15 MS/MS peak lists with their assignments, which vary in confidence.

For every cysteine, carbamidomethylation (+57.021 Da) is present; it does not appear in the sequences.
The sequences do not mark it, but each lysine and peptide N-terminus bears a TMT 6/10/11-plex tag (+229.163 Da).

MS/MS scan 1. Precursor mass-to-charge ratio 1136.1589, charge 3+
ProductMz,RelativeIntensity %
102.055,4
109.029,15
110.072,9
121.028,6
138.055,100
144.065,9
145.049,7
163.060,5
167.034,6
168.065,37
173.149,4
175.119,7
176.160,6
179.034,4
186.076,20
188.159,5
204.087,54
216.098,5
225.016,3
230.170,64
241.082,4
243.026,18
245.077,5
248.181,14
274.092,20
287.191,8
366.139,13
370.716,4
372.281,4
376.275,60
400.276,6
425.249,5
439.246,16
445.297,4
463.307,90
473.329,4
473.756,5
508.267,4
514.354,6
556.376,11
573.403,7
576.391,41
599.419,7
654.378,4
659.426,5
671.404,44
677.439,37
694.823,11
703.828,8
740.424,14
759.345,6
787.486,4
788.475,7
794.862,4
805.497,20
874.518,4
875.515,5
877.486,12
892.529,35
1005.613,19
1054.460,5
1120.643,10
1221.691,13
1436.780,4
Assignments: none made
Top candidate: unassigned

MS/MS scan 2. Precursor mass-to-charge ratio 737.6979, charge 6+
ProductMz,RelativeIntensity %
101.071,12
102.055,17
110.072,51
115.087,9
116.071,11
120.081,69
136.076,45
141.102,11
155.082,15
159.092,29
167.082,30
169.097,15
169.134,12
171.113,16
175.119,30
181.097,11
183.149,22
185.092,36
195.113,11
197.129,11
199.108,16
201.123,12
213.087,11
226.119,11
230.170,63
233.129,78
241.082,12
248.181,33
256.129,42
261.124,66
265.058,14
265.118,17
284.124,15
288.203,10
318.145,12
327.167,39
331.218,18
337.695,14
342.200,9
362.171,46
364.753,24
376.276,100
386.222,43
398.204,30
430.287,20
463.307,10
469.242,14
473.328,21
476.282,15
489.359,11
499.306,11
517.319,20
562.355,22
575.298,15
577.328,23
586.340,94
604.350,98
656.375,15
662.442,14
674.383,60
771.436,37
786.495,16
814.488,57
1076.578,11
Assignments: none made
Top candidate: no reliable match

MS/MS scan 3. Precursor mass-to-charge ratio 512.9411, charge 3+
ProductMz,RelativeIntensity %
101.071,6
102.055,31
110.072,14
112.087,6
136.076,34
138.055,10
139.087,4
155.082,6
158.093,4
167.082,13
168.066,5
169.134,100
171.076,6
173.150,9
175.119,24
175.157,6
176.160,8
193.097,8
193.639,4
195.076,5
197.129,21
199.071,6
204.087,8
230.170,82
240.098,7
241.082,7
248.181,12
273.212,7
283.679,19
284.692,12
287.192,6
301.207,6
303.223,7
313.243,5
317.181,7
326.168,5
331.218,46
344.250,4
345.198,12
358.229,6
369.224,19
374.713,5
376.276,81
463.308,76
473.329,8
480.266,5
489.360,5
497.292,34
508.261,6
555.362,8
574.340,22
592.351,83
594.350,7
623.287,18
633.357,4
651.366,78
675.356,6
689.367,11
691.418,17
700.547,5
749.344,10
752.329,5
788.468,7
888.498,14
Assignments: Imm-E at 102.06, PG internal at 155.08, PV-CO internal at 169.13, PV internal at 197.13, intact tag at 230.17, a1 at 303.22, PVE internal at 326.17, b1 at 331.22, y1 at 376.28, y2 at 463.31, b3-H3PO4 at 497.29, y3-H2O at 574.34, y3 at 592.35, b4-H3PO4 at 594.35, b5-H3PO4 at 651.37, y4 at 691.42, b5 at 749.34, y5 at 788.47
Top candidate: TPS[Phospho]PGPVESK (99%)

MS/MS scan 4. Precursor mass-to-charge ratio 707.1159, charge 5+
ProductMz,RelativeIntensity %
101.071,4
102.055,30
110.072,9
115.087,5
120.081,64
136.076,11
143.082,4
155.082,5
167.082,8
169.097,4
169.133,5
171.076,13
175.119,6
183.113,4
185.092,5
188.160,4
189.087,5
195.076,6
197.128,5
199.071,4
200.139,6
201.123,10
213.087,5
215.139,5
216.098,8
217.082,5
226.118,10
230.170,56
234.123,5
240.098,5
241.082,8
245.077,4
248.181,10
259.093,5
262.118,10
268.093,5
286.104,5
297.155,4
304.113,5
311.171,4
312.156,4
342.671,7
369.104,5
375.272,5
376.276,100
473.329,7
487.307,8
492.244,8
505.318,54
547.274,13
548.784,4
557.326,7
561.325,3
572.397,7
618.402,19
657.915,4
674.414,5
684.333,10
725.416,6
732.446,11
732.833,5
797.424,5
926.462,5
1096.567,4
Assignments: none made
Top candidate: no peptide assigned

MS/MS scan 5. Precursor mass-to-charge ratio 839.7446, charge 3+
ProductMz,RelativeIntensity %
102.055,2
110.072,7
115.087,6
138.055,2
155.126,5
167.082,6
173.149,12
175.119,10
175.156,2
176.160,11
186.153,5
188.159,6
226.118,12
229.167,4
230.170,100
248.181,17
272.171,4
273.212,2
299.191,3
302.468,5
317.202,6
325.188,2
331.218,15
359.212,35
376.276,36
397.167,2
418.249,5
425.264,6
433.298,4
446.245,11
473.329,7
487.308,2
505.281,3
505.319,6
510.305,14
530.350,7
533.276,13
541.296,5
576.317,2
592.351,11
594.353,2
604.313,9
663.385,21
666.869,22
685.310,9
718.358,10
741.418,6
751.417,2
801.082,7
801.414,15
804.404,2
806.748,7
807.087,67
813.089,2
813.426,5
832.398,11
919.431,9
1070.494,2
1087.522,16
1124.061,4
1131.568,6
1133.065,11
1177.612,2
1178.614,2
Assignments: Imm-E at 102.06, intact tag at 230.17, a1 at 331.22, b1 at 359.21, y1 at 376.28, a2 at 418.25, b2 at 446.25, y2-H2O at 487.31, a3 at 505.28, y2 at 505.32, y7++ at 510.31, b3 at 533.28, a4 at 576.32, y3 at 592.35, b4 at 604.31, y4 at 663.39, y10++ at 666.87, b5 at 718.36, a6 at 804.40, p-H3PO4+++ at 807.09, b6 at 832.40, b7 at 919.43, b9-H3PO4 at 1087.52
Top candidate: ESSANNSVS[Phospho]PSESLRASEK (95%)

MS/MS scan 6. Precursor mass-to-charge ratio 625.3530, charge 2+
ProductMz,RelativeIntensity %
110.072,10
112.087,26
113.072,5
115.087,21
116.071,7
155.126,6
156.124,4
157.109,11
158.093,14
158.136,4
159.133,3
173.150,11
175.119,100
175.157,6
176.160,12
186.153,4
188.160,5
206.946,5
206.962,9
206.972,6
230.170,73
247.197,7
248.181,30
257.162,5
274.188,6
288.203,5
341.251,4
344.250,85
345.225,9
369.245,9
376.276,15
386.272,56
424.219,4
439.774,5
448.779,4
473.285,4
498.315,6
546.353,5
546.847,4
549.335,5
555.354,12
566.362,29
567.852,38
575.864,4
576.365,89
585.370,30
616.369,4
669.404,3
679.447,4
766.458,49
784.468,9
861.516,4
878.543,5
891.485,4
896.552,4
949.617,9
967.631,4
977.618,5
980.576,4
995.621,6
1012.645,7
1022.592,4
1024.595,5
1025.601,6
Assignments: Imm-R-NH3 at 112.09, y1-H2O at 157.11, y1-NH3 at 158.09, y1 at 175.12, intact tag at 230.17, y2-NH3 at 257.16, y2 at 274.19, y3 at 345.23, b1 at 386.27, b6-H3PO4++ at 439.77, y4 at 473.29, b3-H3PO4 at 566.36, p-H3PO4++ at 576.37, y6-H3PO4 at 669.40, b4-H3PO4 at 679.45, y7-H3PO4 at 766.46, b6-H3PO4 at 878.54, b7-H3PO4 at 977.62
Top candidate: RPT[Phospho]LQAVR (99%)

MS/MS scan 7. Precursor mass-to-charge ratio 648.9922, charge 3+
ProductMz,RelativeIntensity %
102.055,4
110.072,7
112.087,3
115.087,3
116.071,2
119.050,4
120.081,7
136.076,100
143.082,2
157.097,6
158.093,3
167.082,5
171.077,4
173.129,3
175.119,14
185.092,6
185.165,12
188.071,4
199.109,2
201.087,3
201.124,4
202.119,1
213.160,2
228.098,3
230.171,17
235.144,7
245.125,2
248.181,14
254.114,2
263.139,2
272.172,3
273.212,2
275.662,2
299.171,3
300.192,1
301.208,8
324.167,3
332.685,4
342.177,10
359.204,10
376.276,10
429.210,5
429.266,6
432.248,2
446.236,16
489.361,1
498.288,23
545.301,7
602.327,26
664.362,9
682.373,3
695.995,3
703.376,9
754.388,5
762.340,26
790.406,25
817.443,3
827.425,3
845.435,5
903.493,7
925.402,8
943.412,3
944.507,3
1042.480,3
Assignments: Imm-R-NH3 at 112.09, Imm-Y at 136.08, GV internal at 157.10, y1-NH3 at 158.09, PS-H2O internal at 167.08, IS-CO internal at 173.13, y1 at 175.12, PS internal at 185.09, VI-CO internal at 185.17, IS internal at 201.12, VI internal at 213.16, intact tag at 230.17, YV-CO internal at 235.14, y2-NH3 at 245.13, YV internal at 263.14, a1 at 273.21, VIS internal at 300.19, b1 at 301.21, y3-NH3 at 342.18, y3 at 359.20, y4-NH3 at 429.21, b2 at 429.27, y4 at 446.24, b3-H3PO4 at 498.29, y5 at 545.30, y6 at 602.33, b5-H3PO4 at 682.37, y7 at 703.38, b5-H2O at 762.34, y8 at 790.41, b6-H3PO4 at 845.44, y9 at 903.49, b6-H2O at 925.40, b6 at 943.41, b7-H3PO4 at 944.51, b7 at 1042.48
Top candidate: AQS[Phospho]PSYVISTGVSPSR (99%)

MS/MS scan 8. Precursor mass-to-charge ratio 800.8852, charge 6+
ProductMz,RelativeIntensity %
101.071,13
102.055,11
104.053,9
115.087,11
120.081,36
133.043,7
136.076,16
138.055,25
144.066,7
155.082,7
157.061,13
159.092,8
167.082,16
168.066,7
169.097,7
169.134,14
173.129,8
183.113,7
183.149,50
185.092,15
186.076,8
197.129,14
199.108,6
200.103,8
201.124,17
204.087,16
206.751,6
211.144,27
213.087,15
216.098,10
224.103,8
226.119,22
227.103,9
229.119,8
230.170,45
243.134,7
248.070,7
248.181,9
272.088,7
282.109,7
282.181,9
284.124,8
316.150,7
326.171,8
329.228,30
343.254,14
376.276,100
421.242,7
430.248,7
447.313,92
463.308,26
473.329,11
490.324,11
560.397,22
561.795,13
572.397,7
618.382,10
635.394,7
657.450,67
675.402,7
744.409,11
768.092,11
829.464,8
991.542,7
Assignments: none made
Top candidate: no confident match

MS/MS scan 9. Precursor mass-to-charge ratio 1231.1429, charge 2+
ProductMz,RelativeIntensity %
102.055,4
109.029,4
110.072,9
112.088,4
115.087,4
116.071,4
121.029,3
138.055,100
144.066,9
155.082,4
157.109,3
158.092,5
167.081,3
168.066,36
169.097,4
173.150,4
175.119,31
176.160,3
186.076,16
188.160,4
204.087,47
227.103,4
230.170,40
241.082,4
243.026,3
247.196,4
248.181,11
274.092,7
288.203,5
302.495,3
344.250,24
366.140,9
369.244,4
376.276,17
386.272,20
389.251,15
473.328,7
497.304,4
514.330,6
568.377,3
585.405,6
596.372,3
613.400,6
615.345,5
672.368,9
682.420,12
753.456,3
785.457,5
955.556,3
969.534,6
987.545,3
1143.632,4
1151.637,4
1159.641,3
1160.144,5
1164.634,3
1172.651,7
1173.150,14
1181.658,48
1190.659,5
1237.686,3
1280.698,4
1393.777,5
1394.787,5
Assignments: none made
Top candidate: unknown

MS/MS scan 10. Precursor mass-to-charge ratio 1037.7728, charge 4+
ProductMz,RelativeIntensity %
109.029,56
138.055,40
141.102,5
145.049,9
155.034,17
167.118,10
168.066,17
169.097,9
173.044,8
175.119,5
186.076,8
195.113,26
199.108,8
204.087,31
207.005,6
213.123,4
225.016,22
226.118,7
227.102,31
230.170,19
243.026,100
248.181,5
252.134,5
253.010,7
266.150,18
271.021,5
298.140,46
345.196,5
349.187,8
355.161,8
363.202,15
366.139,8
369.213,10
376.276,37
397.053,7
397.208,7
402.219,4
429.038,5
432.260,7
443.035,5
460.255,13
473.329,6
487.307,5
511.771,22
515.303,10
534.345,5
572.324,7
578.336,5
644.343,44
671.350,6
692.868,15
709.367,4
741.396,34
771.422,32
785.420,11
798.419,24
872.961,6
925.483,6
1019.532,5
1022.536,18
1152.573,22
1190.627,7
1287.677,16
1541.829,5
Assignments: none made
Top candidate: unidentified

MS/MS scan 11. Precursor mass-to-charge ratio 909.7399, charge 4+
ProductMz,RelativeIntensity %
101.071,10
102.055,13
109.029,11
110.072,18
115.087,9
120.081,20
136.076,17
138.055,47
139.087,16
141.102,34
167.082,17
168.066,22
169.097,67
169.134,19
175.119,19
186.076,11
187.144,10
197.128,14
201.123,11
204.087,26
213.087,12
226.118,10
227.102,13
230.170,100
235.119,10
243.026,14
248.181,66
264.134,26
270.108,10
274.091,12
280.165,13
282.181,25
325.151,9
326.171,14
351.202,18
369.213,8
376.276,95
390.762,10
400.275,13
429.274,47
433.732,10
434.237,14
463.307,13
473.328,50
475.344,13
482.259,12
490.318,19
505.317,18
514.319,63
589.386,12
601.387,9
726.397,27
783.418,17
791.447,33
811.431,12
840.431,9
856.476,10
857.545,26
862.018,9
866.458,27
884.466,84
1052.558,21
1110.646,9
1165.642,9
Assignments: none made
Top candidate: unassigned

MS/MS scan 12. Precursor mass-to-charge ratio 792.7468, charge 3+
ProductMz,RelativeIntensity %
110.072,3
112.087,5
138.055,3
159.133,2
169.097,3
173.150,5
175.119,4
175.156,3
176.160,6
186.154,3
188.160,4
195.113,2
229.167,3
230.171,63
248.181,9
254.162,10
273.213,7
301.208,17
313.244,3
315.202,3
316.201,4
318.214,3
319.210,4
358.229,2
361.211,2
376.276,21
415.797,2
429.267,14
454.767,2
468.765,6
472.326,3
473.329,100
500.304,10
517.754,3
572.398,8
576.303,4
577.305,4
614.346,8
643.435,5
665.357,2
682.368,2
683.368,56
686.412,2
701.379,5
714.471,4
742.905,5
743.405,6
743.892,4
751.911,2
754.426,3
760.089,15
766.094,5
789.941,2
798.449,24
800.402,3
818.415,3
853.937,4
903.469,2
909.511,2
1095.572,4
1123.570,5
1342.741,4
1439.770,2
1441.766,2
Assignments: Imm-R-NH3 at 112.09, PA internal at 169.10, intact tag at 230.17, PR internal at 254.16, a1 at 273.21, b1 at 301.21, y1 at 376.28, b2 at 429.27, b7-H3PO4++ at 468.77, y2 at 473.33, b3 at 500.30, b7++ at 517.75, y3 at 572.40, b4 at 614.35, y4 at 643.44, b5-H3PO4 at 683.37, y5 at 714.47, p-H3PO4+++ at 760.09, y13-NH3++ at 789.94, y13++ at 798.45, b14-H3PO4++ at 818.42, b15-H3PO4++ at 853.94, b16-H3PO4++ at 903.47, y11 at 1342.74
Top candidate: AQANS[Phospho]PRPAMNSQAAVPK (99%)

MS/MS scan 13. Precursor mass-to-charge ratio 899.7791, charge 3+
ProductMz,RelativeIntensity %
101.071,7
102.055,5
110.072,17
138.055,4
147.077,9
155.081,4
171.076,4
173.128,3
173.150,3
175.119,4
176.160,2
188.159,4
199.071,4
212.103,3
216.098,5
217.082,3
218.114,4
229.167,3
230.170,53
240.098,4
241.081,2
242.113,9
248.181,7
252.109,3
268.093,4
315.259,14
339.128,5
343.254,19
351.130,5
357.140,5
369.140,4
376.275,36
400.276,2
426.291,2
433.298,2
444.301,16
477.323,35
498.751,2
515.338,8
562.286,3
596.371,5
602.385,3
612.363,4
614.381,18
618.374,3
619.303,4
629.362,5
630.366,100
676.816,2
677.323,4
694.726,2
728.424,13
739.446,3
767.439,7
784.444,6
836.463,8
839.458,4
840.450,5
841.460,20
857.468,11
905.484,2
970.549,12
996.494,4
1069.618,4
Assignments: none made
Top candidate: unknown

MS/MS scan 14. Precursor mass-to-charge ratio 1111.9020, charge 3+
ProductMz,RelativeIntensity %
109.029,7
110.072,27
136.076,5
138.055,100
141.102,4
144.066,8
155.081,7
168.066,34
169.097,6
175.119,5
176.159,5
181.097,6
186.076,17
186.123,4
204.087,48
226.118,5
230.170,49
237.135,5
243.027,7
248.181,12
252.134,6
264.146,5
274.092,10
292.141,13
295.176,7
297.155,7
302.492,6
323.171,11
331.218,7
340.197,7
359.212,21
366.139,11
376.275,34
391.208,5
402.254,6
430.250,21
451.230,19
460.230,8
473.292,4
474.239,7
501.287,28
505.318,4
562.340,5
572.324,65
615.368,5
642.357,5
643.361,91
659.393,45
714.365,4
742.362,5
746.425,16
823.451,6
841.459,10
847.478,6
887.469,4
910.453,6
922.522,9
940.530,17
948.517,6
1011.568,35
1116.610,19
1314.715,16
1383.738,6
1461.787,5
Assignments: Imm-H at 110.07, AP-CO internal at 141.10, PG internal at 155.08, AP internal at 169.10, QP internal at 226.12, intact tag at 230.17, HV internal at 237.14, PGP internal at 252.13, PGH internal at 292.14, PAQ internal at 297.16, APGP internal at 323.17, a1 at 331.22, b1 at 359.21, y1 at 376.28, PGHV internal at 391.21, a2 at 402.25, b2 at 430.25, PGPAQ internal at 451.23, a3 at 473.29, b3 at 501.29, y2 at 505.32, y3 at 562.34, b4 at 572.32, a5 at 615.37, b5 at 643.36, y4 at 659.39, y5 at 746.43, b7-H2O at 823.45, b7 at 841.46, y6 at 847.48, y16-H3PO4++ at 887.47, b8-H2O at 922.52, b8 at 940.53, y7 at 948.52, b9 at 1011.57, y9 at 1116.61, y11 at 1314.72, y12-H3PO4 at 1383.74, b14 at 1461.79
Top candidate: EAAAAPTVAPGPAQPGHVS[Phospho]PTPATTSPGEK via the M+1 peak (95%)

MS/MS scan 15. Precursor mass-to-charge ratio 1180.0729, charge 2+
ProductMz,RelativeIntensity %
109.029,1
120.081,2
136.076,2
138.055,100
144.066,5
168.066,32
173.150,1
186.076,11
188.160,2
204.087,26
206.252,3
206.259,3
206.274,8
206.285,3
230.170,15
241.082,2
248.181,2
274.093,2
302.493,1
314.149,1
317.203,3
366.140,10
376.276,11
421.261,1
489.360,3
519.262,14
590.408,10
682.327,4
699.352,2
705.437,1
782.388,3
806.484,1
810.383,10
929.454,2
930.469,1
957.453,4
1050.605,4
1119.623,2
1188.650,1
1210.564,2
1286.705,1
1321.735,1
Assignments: none made
Top candidate: no peptide assigned

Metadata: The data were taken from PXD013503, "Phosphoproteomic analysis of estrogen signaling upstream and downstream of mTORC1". Source species: Homo sapiens. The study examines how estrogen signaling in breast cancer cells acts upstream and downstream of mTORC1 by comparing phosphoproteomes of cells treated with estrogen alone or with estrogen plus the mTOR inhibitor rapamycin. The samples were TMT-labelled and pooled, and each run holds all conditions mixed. Spectrometer: Q Exactive.